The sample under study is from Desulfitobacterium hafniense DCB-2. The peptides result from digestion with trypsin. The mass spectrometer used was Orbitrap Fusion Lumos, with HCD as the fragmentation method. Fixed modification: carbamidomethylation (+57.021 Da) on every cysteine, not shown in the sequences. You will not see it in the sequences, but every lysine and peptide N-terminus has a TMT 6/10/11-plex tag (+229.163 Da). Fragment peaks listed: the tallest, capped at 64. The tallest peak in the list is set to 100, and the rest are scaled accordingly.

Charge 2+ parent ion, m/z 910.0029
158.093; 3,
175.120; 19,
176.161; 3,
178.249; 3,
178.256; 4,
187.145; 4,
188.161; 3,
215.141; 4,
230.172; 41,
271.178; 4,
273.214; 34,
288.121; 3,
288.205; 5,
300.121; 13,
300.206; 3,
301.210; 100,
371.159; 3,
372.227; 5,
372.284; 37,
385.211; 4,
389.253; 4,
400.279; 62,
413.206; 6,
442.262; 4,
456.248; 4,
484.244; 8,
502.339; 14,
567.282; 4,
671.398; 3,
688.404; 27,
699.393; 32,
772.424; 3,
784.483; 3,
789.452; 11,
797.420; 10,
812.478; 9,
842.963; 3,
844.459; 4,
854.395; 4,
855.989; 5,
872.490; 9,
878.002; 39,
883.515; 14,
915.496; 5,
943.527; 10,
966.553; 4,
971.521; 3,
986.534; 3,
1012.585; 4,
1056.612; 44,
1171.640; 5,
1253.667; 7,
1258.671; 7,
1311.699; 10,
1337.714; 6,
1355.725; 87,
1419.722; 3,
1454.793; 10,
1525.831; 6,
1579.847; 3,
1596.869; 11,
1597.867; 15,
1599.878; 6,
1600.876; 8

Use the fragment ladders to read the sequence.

With a charge of 2+, the precursor at m/z 910.0029 amounts to 1817.991 Da as a neutral molecule.

Starting from water plus a proton (19.018), the y series reads from the C-terminus:
y1 175.120: +156.102 = R
y2 288.205: +113.085 = L/I
y3 389.253: +101.048 = T
y4 502.339: +113.086 = L/I
y(n) 688.404: +186.065 = perhaps W, or A + D, or E + G (order unknown)
y(n) 789.452: +101.048 = T
y(n) 1419.722: +630.270 = a gap, not read here
Step from the final y ion to the whole peptide (MH+): 399.28 = perhaps A + V, or G + L/I, after taking off the terminal +229.16 (order unknown)

b-ion series, N-terminus onward, starting at 1.007 (a proton):
b1 301.210: +300.203 = A with the terminal +229.16
b2 400.279: +99.069 = V
b(n) 699.393: +299.114 = a gap, not read here
b(n) 812.478: +113.085 = L/I
b(n) 883.515: +71.037 = A

Across the two ladders, b 883.515 to the complement of y 789.452: 147.04 = M(+15.99)

Putting the steps together: AV(299.114 Da)LAM[Oxidation]T(186.065 Da)LTLR. This is not a full sequence. Leu and Ile weigh the same, so both are written L.

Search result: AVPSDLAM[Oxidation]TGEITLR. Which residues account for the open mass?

299.114 Da is PSD, whose residues add up to 299.112.
186.065 Da is GE, whose residues add up to 186.064.
Its calculated mass is 1817.976 Da, and the precursor gives 1817.991.

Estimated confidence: 99%
Peak labels:
y1 175.120
y2 288.205
y3 389.253
y4 502.339
y6 688.404
y7 789.452
y13 1419.722
b1 301.210
b2 400.279
b5 699.393
b6 812.478
b7 883.515
y1-NH3 158.093
y2-NH3 271.178
y3-NH3 372.227
y7-NH3 772.424
y8-CH4SO 872.490
y9-CH4SO 943.527
y10-CH4SO 1056.612
y11-CH4SO 1171.640
y12-CH4SO 1258.671
y13-CH4SO 1355.725
y14-CH4SO 1454.793
b8-CH4SO 966.553
b11-CH4SO 1253.667
a1 273.214
a2 372.284
a5 671.398
a6 784.483
precursor-CH4SO^2 878.002
internal IT-CO 187.145
internal IT 215.141
internal TGE 288.121
internal PSD 300.121
internal PSDL 413.206
internal PSDLA 484.244
intact tag 230.172